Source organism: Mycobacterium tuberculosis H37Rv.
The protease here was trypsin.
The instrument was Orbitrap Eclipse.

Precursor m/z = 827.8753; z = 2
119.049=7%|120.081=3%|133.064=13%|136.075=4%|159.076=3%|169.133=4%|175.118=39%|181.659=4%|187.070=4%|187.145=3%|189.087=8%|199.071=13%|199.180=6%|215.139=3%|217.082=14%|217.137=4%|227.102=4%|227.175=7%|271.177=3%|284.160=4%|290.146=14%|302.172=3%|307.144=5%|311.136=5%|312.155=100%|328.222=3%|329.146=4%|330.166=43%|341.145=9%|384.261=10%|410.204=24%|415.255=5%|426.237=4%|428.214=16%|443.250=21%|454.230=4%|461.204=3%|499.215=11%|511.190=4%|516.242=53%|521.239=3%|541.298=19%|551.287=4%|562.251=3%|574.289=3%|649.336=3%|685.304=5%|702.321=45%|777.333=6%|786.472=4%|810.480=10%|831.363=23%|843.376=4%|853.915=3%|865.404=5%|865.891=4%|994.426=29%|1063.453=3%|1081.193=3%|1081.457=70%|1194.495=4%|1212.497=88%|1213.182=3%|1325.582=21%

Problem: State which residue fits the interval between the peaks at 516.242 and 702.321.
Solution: The step is 186.079; tryptophan (W) has residue mass 186.079 and matches it.

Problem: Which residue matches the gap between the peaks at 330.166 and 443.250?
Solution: Gap of 113.084 observed, consistent with residue mass 113.084 for leucine or isoleucine (L/I).

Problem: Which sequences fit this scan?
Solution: {"DTLIMSYEWPEDR": 0.99}

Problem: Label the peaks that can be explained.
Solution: 136.075 -> Imm-Y | 175.118 -> y1 | 187.145 -> int(TL-CO) | 189.087 -> a2 | 199.071 -> b2-H2O | 199.180 -> int(LI-CO) | 215.139 -> int(TL) | 217.082 -> b2 | 227.102 -> int(PE) | 227.175 -> int(LI) | 290.146 -> y2 | 302.172 -> a3 | 312.155 -> b3-H2O | 328.222 -> int(TLI) | 330.166 -> b3 | 415.255 -> a4 | 443.250 -> b4 | 499.215 -> y4-NH3 | 516.242 -> y4 | 574.289 -> b5 | 702.321 -> y5 | 831.363 -> y6 | 994.426 -> y7 | 1063.453 -> y8-H2O | 1081.457 -> y8 | 1194.495 -> y9-H2O | 1212.497 -> y9 | 1325.582 -> y10

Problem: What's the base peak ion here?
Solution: The identity of the m/z 312.155 peak is b3-H2O: the first 3 residues (DTL), charge 1+ after loss of water.

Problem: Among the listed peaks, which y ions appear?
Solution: y1, y2, y4, y5, y6, y7, y8, y9 and y10.

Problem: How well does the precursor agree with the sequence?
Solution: The theoretical value, m/z 827.8745, yields a relative error of +1.0 ppm.

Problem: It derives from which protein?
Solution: Conserved protein TB16.3 (TB16.3, O53519), residues 63 to 75.